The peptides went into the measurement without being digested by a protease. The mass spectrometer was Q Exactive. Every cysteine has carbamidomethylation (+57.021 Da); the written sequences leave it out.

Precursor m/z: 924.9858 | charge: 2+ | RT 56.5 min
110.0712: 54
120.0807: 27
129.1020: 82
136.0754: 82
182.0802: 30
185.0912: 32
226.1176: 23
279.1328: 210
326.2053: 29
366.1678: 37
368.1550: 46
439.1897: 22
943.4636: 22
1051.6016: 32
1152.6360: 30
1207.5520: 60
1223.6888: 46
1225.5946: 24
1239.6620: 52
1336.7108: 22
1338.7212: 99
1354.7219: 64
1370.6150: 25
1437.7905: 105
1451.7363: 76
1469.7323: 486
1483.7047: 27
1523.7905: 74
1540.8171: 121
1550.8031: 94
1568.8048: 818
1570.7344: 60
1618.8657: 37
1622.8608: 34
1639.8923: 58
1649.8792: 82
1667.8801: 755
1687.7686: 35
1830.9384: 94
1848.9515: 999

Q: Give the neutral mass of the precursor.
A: 1847.957 Da, obtained as 2 × (m/z − 1.00728).

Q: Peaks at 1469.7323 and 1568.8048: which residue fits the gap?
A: gap=99.0725; residue=valine (V); residue mass=99.0684

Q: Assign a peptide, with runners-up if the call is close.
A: TEHAKRKTVTAMDVVY 99%

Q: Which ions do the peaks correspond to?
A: 110.0712 = imm(H) | 136.0754 = imm(Y) | 182.0802 = y1 | 368.1550 = b3 | 439.1897 = b4 | 1051.6016 = b9 | 1152.6360 = b10 | 1223.6888 = b11 | 1336.7108 = b12-H2O | 1354.7219 = b12 | 1451.7363 = b13-H2O | 1469.7323 = b13 | 1540.8171 = a14 | 1550.8031 = b14-H2O | 1568.8048 = b14 | 1618.8657 = y14 | 1639.8923 = a15 | 1649.8792 = b15-H2O | 1667.8801 = b15 | 1848.9515 = prec

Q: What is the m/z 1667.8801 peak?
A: m/z 1667.8801 is labelled b15, which refers to the first 15 residues (TEHAKRKTVTAMDVV), charge 1+.

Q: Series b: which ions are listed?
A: b3, b4, b9, b10, b11, b12, b13, b14 and b15.

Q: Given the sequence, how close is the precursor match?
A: The calculated m/z equals 924.9855; accordingly, the error equals +0.4 ppm.

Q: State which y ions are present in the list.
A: y1 and y14.